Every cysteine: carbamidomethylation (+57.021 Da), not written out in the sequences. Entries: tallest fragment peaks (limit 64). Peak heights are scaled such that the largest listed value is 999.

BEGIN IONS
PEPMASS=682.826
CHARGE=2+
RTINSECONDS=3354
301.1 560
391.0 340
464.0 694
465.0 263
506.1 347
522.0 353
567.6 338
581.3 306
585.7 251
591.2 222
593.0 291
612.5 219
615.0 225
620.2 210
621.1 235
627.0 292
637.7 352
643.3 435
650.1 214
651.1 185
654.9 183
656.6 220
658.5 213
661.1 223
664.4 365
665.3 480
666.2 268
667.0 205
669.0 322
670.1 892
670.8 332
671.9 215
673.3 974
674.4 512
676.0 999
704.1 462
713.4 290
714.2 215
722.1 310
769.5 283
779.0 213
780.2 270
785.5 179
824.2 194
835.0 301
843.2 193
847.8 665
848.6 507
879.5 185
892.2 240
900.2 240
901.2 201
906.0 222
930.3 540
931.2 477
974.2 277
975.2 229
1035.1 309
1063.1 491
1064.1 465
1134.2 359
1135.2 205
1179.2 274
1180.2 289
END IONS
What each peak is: {"y3": 391.0, "y4": 522.0, "y5": 593.0, "y6": 722.1, "y9": 1035.1, "y10": 1134.2, "y10^2": 567.6, "b6": 643.3, "b8": 843.2, "b9": 974.2, "parent-H2O^2": 673.3, "y10 iso1": 1135.2}
ID: MVVEALEAMDEK, secure
PTMs: none
Calculated monoisotopic mass: 1363.6363 Da
Bonds covered: 6 of 11
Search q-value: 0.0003
Observed mass: 1363.637 Da
Order taken from the database: M1-V2, E4-L6, D10-K12

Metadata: Enzymatic digestion was performed using trypsin. Spectra were acquired by CID fragmentation. Fragment tolerance: 0.5 m/z.